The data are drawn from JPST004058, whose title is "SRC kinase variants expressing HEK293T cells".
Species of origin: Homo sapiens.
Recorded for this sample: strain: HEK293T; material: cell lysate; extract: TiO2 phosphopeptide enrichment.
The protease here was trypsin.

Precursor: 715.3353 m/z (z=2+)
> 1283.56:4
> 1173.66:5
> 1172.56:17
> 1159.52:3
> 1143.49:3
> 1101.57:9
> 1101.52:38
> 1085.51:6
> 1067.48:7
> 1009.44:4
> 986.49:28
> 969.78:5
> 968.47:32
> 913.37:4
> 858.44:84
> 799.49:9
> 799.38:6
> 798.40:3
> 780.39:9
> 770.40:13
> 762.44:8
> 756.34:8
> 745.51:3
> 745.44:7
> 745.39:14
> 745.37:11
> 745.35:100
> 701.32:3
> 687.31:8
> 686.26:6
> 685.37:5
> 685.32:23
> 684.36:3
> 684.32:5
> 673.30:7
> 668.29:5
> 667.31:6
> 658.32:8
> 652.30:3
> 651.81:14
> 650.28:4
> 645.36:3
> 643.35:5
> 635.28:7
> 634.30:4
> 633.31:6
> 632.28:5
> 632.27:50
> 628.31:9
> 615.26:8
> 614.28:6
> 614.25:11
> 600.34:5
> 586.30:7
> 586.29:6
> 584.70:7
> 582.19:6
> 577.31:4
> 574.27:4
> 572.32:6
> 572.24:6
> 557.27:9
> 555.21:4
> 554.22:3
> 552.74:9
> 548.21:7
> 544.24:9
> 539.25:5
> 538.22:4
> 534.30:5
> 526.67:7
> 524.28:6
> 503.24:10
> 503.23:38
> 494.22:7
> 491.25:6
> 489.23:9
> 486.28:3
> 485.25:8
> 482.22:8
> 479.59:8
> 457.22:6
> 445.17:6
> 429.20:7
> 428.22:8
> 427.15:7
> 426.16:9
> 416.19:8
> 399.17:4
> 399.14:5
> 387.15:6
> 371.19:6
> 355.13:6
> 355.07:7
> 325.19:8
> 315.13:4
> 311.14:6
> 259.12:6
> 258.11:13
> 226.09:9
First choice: GAEADQIIEY[Phospho]LK
Conf.: very high, 99%
Not ruled out: none
Calculated mass: 1428.6538 Da | Precursor mass error: +1.6 ppm | Bond coverage: 8 of 11 | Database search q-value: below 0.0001 | Source protein: Aminoacyl tRNA synthase complex-interacting multifunctional protein 1 (AIMP1, Q12904) | Residues: 15-26 | Protein's organism: Homo sapiens | Measured neutral mass: 1428.656 Da | Residues whose order the peaks leave open: G1-E3, Y10-L11
Fragment matches:
258.11: b3
311.14: b4-H2O
315.13: internal ADQ
387.15: internal AEAD
426.16: b5-H2O
485.25: y7-NH3(2+)
503.23: y3
554.22: b6-H2O
555.21: b6-NH3
572.24: b6
614.25: y4-H2O
632.27: y4
667.31: b7-H2O
668.29: b7-NH3
685.32: b7
745.35: y5
770.40: a8
780.39: b8-H2O
798.40: b8
858.44: y6
986.49: y7
1101.52: y8
1172.56: y9
1283.56: b11